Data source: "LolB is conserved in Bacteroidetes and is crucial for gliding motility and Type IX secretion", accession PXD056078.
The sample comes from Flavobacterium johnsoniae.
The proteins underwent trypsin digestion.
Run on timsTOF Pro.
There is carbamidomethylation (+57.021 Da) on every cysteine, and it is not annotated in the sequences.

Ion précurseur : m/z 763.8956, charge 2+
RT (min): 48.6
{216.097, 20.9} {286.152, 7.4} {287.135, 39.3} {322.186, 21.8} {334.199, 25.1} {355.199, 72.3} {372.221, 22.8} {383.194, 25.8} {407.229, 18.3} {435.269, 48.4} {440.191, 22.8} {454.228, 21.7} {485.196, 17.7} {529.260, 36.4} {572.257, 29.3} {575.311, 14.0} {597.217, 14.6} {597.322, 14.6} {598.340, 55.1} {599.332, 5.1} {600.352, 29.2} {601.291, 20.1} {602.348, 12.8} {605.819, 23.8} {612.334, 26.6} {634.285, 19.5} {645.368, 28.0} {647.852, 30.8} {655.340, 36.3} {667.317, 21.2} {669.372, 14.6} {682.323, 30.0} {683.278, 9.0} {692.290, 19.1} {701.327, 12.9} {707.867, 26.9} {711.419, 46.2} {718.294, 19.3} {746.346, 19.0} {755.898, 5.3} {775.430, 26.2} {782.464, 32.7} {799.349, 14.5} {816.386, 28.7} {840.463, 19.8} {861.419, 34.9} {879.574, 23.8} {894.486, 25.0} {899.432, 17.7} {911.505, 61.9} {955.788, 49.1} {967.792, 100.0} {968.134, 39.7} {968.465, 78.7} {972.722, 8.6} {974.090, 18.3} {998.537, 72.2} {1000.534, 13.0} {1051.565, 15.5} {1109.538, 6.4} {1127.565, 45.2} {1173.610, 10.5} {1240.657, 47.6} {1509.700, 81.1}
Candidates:
- TNALESEAIYIFR	very high, 99%
Calculated monoisotopic mass: 1525.7777 Da
Precursor error: -0.7 ppm
Explained intensity: 34%
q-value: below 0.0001
Residues the ladder does not order: T1-N2, F12-R13
Assigned peaks:
{216.097, 20.9} [b2] {286.152, 7.4} [unknown] {287.135, 39.3} [b3] {322.186, 21.8} [y2] {334.199, 25.1} [unknown] {355.199, 72.3} [unknown] {372.221, 22.8} [unknown] {383.194, 25.8} [b4-NH3] {407.229, 18.3} [unknown] {435.269, 48.4} [y3] {440.191, 22.8} [unknown] {454.228, 21.7} [unknown] {485.196, 17.7} [unknown] {529.260, 36.4} [b5] {572.257, 29.3} [unknown] {575.311, 14.0} [unknown] {597.217, 14.6} [unknown] {597.322, 14.6} [unknown] {598.340, 55.1} [y4] {599.332, 5.1} [unknown] {600.352, 29.2} [unknown] {601.291, 20.1} [unknown] {602.348, 12.8} [unknown] {605.819, 23.8} [unknown] {612.334, 26.6} [unknown] {634.285, 19.5} [unknown] {645.368, 28.0} [unknown] {647.852, 30.8} [unknown] {655.340, 36.3} [unknown] {667.317, 21.2} [unknown] {669.372, 14.6} [unknown] {682.323, 30.0} [unknown] {683.278, 9.0} [unknown] {692.290, 19.1} [unknown] {701.327, 12.9} [unknown] {707.867, 26.9} [unknown] {711.419, 46.2} [y5] {718.294, 19.3} [unknown] {746.346, 19.0} [unknown] {755.898, 5.3} [unknown] {775.430, 26.2} [unknown] {782.464, 32.7} [y6] {799.349, 14.5} [b8-NH3] {816.386, 28.7} [b8] {840.463, 19.8} [unknown] {861.419, 34.9} [unknown] {879.574, 23.8} [unknown] {894.486, 25.0} [y7-NH3] {899.432, 17.7} [unknown] {911.505, 61.9} [y7] {955.788, 49.1} [unknown] {967.792, 100.0} [unknown] {968.134, 39.7} [unknown] {968.465, 78.7} [unknown] {972.722, 8.6} [unknown] {974.090, 18.3} [unknown] {998.537, 72.2} [y8] {1000.534, 13.0} [unknown] {1051.565, 15.5} [unknown] {1109.538, 6.4} [unknown] {1127.565, 45.2} [y9] {1173.610, 10.5} [unknown] {1240.657, 47.6} [y10] {1509.700, 81.1} [unknown]